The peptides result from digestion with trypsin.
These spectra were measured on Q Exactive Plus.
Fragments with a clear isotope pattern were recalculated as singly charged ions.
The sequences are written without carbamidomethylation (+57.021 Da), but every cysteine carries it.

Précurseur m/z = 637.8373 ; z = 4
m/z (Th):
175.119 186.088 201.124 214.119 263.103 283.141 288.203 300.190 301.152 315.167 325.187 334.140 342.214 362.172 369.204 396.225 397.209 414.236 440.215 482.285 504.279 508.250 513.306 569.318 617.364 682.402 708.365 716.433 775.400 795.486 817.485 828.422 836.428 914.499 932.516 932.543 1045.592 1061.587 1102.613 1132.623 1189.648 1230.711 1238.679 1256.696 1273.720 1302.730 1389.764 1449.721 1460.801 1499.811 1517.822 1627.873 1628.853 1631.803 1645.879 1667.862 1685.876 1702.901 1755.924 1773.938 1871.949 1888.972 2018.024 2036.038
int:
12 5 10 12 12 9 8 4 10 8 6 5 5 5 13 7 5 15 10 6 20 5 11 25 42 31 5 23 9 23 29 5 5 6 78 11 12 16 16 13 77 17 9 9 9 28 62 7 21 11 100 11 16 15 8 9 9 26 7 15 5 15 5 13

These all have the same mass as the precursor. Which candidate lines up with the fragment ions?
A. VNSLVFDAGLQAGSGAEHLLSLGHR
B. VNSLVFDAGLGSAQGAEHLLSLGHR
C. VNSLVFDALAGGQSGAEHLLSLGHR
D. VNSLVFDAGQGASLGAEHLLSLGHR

D, sequence VNSLVFDAGQGASLGAEHLLSLGHR.

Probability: 99%
Annotated peaks: 175.119 (y1); 186.088 (GQ internal); 201.124 (SL internal); 214.119 (b2); 263.103 (FD internal); 283.141 (b3-H2O); 300.190 (SLV internal); 301.152 (b3); 315.167 (NSL internal); 334.140 (FDA internal); 362.172 (VFD internal); 369.204 (y3); 396.225 (b4-H2O); 397.209 (b4-NH3); 414.236 (b4); 482.285 (y4); 513.306 (b5); 569.318 (y5); 682.402 (y6); 775.400 (b7); 795.486 (y7); 828.422 (b8-H2O); 932.543 (y8); 1061.587 (y9); 1132.623 (y10); 1189.648 (y11); 1302.730 (y12); 1389.764 (y13); 1460.801 (y14); 1499.811 (y15-H2O); 1517.822 (y15); 1627.873 (y16-H2O); 1628.853 (y16-NH3); 1645.879 (y16); 1685.876 (y17-NH3); 1702.901 (y17); 1755.924 (y18-H2O); 1773.938 (y18); 1871.949 (y19-NH3); 1888.972 (y19); 2018.024 (y20-H2O); 2036.038 (y20)